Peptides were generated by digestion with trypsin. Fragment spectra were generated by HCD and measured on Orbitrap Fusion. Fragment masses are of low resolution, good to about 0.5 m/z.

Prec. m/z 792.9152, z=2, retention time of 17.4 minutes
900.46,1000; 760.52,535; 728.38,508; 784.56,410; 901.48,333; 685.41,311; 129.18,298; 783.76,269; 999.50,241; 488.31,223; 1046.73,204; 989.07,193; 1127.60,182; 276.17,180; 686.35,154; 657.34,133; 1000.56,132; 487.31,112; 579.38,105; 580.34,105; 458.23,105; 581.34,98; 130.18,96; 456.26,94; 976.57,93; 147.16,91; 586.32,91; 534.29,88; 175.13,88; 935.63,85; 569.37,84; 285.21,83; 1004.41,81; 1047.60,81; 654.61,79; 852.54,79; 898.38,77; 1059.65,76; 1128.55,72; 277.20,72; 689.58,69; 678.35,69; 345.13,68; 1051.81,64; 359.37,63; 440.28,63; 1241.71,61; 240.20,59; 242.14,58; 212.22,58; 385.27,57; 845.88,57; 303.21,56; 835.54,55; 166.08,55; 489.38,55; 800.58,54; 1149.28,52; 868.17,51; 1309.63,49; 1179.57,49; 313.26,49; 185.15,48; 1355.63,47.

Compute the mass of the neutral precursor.
That works out to 1583.816 Da: (m/z − 1.00728) × 2.

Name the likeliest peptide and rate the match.
* KTDLQVPETAPETR | 99%

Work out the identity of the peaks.
175.13 -> y1; 276.17 -> y2; 900.46 -> y8; 999.50 -> y9; 1127.60 -> y10; 1355.63 -> y12; 678.35 -> y12 2+; 345.13 -> b3; 458.23 -> b4; 586.32 -> b5; 685.41 -> b6; 456.26 -> b8 2+; 1309.63 -> b12; 212.22 -> b2-H2O; 440.28 -> b4-H2O; 569.37 -> b5-NH3; 657.34 -> y6-NH3 or a6; 783.76 -> parent-H2O 2+; 686.35 -> b6 isotope; 901.48 -> y8 isotope; 1000.56 -> y9 isotope; 1128.55 -> y10 isotope